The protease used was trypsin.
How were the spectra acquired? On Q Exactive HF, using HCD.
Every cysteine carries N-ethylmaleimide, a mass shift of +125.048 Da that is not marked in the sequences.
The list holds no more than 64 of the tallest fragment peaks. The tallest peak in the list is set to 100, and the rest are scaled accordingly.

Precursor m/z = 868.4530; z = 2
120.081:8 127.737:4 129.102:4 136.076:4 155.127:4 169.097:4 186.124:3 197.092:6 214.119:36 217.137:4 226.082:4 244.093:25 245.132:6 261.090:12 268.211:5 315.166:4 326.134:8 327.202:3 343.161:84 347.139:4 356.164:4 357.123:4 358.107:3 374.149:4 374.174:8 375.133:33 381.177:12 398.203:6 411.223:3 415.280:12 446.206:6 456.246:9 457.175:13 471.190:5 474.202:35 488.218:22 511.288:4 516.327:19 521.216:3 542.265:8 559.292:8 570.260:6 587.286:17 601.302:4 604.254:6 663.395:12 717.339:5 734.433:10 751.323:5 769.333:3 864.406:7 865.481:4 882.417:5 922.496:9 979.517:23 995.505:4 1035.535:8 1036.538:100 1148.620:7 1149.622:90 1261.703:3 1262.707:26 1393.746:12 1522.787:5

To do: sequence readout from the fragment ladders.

Precursor: m/z 868.4530; charge: 2+; neutral mass: 1734.891 Da.

y series from the C-terminal end, starting value H2O + H+ (19.018):
y1 155.127: +136.109 = K(+8.01)
y2 268.211: +113.084 = L/I
y3 415.280: +147.069 = F
y4 516.327: +101.047 = T
y5 663.395: +147.068 = F
y6 734.433: +71.038 = A
y7 865.481: +131.048 = M
y8 922.496: +57.015 = G
y9 979.517: +57.021 = G
y10 1036.538: +57.021 = G
y11 1149.622: +113.084 = L/I
y12 1262.707: +113.085 = L/I
y13 1393.746: +131.039 = M
y14 1522.787: +129.041 = E
How far from the last y ion to MH+? 213.11 = a gap, perhaps G + R, or N + V

b series, read from the N-terminus, beginning at a proton (1.007):
b2 214.119: +213.112 = a gap, perhaps G + R, or N + V
b3 343.161: +129.042 = E
b4 474.202: +131.041 = M
b5 587.286: +113.084 = L/I

So far the sequence reads [gap 213.112]EMLLGGGMAFTFLK[+8.0142], with masses in place of the unread parts. Any L could be I.

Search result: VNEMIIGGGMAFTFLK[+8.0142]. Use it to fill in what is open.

213.112: VN, 213.111 by calculation
Total: 1734.893 Da calculated, 1734.891 Da from the precursor.

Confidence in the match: very strong
Peak assignments:
mz,ion
120.081,F immonium
155.127,y1
186.124,a2
197.092,b2-NH3
214.119,b2
217.137,int MI-CO
226.082,int NE-H2O
244.093,int NE
245.132,int MI
261.090,int EM
268.211,y2
315.166,a3
326.134,b3-NH3
343.161,b3
356.164,int EMI-H2O
357.123,int NEM-H2O
374.174,int EMI
375.133,int NEM
415.280,y3
446.206,a4
457.175,b4-NH3
474.202,b4
488.218,int NEMI
516.327,y4
559.292,a5
570.260,b5-NH3
587.286,b5
663.395,y5
734.433,y6
865.481,y7
922.496,y8
979.517,y9
1036.538,y10
1149.622,y11
1262.707,y12
1393.746,y13
1522.787,y14